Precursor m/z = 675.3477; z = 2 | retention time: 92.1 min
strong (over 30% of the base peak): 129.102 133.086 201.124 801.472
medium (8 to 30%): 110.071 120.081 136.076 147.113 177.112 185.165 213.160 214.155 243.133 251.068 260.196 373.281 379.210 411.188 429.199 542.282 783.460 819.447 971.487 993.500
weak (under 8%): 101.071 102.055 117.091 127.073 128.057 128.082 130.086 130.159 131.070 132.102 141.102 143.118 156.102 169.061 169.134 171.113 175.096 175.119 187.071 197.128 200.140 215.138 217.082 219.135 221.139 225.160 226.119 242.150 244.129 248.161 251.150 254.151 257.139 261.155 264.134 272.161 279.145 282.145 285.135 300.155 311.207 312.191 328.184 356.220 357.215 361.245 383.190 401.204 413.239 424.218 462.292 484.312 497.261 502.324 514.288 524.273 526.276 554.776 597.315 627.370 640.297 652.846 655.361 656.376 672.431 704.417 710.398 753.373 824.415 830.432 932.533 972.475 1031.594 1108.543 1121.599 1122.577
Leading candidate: [Carbamidomethyl]-ALHFAISEYNK
Assignment confidence: 0.65
Measured neutral mass: 1348.681 Da
Labelled peaks:
m/z 129.102: y1-H2O
m/z 110.071: imm(H)
m/z 214.155: a2
m/z 147.113: y1
m/z 136.076: imm(Y)
m/z 971.487: y8
m/z 120.081: imm(F)
m/z 379.210: b3
m/z 130.086: y1-NH3
m/z 824.415: y7
m/z 272.161: AIS internal
m/z 261.155: y2
m/z 1108.543: y9
m/z 101.071: a1
m/z 102.055: imm(E)
m/z 597.315: b5
m/z 554.776: y9++
m/z 254.151: AIS-H2O internal
m/z 244.129: y2-NH3
m/z 710.398: b6
m/z 640.297: y5
m/z 424.218: y3
m/z 526.276: b4
m/z 242.150: b2
m/z 753.373: y6
m/z 401.204: AISE internal

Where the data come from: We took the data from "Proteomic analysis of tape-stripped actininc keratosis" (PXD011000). The sample originates from Homo sapiens. Sample details: material: skin stratum corneum (tape strip); clinical group: normal skin. Protease used: trypsin. Instrument used: Q Exactive. Fragmentation used: HCD.